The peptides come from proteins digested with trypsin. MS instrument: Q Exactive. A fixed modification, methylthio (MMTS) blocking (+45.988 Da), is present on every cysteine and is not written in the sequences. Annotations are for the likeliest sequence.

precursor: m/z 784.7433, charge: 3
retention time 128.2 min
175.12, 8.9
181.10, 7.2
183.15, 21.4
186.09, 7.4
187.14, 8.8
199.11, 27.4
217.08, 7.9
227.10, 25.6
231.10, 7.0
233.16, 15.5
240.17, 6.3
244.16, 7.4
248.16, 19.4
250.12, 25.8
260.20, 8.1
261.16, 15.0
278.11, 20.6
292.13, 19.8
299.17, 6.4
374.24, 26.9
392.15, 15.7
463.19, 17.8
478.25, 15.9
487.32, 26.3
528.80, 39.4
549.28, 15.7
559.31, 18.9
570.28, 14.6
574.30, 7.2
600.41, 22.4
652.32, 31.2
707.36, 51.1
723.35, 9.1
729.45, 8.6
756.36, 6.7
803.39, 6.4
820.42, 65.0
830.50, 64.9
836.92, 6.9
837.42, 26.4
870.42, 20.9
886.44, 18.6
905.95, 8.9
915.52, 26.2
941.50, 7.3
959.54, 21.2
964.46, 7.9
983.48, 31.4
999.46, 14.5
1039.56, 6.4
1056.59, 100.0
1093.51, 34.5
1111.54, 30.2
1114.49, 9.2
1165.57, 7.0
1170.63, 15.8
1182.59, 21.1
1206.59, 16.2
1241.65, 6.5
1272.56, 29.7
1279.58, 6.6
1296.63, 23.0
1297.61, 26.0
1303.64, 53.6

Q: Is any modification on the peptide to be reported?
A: No, none.

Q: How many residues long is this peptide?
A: Length: 20 residues.

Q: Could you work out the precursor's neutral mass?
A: First m/z − 1.00728, then × 3: 2351.208 Da.

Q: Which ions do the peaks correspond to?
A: 260.20 -> y_2 +LK, 374.24 -> y_3 +N, 487.32 -> y_4 +I, 244.16 -> y_4(2+), 600.41 -> y_5 +L, 729.45 -> y_6 +E, 830.50 -> y_7 +T, 959.54 -> y_8 +E, 1056.59 -> y_9 +P, 528.80 -> y_9(2+), 1170.63 -> y_10 +N, 1241.65 -> y_11 +A, 820.42 -> b_7, 983.48 -> b_8 +Y, 1111.54 -> b_9 +Q, 1182.59 -> b_10 +A, 1296.63 -> b_11 +N, 1039.56 -> y_9-NH3, 803.39 -> b_7-NH3, 1093.51 -> b_9-H2O, 1165.57 -> b_10-NH3, 1279.58 -> b_11-NH3, 186.09 -> internal-AN, 199.11 -> internal-PE-CO, 227.10 -> internal-PE, 231.10 -> internal-TE, 292.13 -> internal-YQ, 570.28 -> internal-PETEL

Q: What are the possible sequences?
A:
#1 KFSLNTEYQANPETELINLK (99%)